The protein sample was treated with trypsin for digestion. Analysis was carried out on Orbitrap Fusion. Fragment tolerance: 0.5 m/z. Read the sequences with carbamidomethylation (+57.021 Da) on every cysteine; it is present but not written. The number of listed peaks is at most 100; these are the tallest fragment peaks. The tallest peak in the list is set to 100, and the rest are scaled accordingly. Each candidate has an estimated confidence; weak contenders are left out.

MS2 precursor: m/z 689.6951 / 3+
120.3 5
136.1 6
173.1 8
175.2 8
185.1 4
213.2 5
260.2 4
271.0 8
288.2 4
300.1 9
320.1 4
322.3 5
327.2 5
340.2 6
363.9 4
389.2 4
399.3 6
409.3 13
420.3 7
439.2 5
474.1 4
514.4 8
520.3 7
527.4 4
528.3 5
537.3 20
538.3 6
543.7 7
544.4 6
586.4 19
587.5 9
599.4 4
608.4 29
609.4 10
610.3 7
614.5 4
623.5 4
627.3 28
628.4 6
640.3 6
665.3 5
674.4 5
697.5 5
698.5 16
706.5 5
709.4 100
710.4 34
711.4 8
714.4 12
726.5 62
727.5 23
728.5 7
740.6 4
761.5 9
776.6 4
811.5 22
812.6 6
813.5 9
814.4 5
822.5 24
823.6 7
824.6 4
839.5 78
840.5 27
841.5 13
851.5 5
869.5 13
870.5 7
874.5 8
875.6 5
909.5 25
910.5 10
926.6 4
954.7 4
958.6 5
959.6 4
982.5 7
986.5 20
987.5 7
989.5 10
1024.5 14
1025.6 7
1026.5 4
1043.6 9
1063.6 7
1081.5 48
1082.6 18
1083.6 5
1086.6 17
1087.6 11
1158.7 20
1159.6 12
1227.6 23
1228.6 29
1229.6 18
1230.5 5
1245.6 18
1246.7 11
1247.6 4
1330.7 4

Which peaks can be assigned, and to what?
y1 at 175.2; y2 at 322.3; y3 at 409.3; y4 at 537.3; y5 at 608.4; y6 at 709.4; y7 at 822.5; y8 at 909.5; y9 at 1024.5; y10 at 1081.5; y11 at 1228.6; b2 at 288.2; b5 at 627.3; b6 at 726.5; b7 at 839.5; b7(2+) at 420.3; b8 at 986.5; b9 at 1043.6; b10 at 1158.7; b11 at 1245.6; b11(2+) at 623.5; y4-NH3 at 520.3; b11-H2O at 1227.6; a2 at 260.2; a6 at 698.5; a7 at 811.5; a8 at 958.6; y4 isotope at 538.3; y5 isotope at 609.4; b5 isotope at 628.4; y6 isotope at 710.4; b6 isotope at 727.5; y7 isotope at 823.6; b7 isotope at 840.5; y8 isotope at 910.5; b8 isotope at 987.5; y10 isotope at 1082.6; b10 isotope at 1159.6; y11 isotope at 1229.6; b11 isotope at 1246.7

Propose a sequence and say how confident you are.
MRPEIVLFGDSITAQSFR
P(correct): 99%

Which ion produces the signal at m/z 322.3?
Ion y2 is the peak at m/z 322.3: the last 2 residues (FR), charge 1+.

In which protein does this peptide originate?
GDSL esterase/lipase At5g62930 (At5g62930, Q9FM04), residues 1 to 18 (shared; other genes: 3).

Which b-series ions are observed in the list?
b2, b5, b6, b7, b8, b9, b10 and b11.